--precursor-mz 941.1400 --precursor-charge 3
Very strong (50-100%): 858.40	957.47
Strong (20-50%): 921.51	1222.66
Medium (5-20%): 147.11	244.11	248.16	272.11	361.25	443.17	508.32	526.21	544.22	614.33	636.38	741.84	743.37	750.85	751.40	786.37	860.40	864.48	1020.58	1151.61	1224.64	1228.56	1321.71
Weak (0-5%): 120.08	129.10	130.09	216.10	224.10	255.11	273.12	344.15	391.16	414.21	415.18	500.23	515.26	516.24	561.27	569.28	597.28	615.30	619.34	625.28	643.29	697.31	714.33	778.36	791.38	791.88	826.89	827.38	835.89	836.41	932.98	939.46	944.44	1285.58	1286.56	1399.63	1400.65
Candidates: no peptide assigned

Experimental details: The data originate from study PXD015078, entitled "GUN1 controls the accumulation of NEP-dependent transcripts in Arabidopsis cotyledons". Organism: Arabidopsis thaliana. Sample conditions: strain: Col-0; genotype: wild type; material: seedlings (cotyledons); treatment: lincomycin; time: 6 days after sowing; extract: soluble protein fraction. The peptides come from proteins digested with trypsin. The mass spectrometer was Q Exactive.